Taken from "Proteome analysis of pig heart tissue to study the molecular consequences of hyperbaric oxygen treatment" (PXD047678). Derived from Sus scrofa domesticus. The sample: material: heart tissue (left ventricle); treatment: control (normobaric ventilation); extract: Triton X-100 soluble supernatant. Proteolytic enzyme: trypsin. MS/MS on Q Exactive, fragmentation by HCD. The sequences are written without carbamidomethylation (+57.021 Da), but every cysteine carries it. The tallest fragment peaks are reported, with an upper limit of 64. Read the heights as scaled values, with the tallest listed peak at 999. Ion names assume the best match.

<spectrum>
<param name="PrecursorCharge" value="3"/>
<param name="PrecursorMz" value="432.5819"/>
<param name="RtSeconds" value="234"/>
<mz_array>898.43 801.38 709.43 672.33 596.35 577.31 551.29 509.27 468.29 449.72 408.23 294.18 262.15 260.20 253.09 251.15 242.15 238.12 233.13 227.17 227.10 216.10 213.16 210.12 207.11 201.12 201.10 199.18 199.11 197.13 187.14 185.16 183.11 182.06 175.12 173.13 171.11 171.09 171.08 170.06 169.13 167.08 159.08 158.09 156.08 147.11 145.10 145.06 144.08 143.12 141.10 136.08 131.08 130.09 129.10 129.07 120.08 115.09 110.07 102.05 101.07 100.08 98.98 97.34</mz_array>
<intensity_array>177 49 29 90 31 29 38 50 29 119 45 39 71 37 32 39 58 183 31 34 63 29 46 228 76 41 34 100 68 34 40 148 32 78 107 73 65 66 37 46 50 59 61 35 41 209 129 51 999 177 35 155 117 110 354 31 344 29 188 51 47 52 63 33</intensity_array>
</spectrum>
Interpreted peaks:
- 101.07: Imm-Q
- 102.05: Imm-E
- 110.07: Imm-H
- 129.10: y1-H2O
- 130.09: y1-NH3
- 147.11: y1
- 185.16: a2
- 213.16: b2
- 260.20: y2
- 468.29: y4
- 596.35: y5
- 709.43: y6
Candidates, best first:
- IVSASEIQAHLK 0.90
Modifications: none; Formula: C57H98N16O18; Monoisotopic mass: 1294.7245 Da; Precursor error: -0.5 ppm; Matched intensity: 21%; Bonds covered: 6 of 11; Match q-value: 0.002; Precursor neutral mass: 1294.724 Da